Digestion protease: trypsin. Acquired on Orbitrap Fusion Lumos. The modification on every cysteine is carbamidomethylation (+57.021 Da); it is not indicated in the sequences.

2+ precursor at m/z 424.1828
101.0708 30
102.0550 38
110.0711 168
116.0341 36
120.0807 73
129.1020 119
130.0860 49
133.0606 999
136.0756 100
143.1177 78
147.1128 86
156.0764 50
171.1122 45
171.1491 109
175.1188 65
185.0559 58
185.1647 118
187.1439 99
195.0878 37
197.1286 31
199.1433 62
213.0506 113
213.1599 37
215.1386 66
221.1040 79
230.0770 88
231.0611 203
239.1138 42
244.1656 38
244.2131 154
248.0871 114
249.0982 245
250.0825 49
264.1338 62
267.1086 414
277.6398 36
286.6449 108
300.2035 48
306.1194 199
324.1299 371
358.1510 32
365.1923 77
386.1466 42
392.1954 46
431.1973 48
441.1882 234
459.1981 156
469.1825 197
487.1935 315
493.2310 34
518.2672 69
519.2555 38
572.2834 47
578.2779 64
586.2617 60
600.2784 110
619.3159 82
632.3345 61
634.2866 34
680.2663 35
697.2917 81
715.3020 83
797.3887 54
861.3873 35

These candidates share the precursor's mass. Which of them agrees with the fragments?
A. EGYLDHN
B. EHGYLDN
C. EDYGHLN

EHGYLDN, choice B.

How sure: 95%
Identified fragments: 133.06 (y1), 267.11 (b2), 324.13 (b3), 487.19 (b4), 249.10 (b2-H2O), 231.06 (y2-NH3), 306.12 (b3-H2O), 469.18 (b4-H2O), 110.07 (imm. H), 459.20 (a4), 248.09 (y2), 600.28 (b5), 136.08 (imm. Y), 230.08 (y2-H2O), 715.30 (b6), 697.29 (b6-H2O), 572.28 (a5), 239.11 (a2), 102.06 (a1), 195.09 (HG internal), 116.03 (y1-NH3), 358.15 (HGY internal)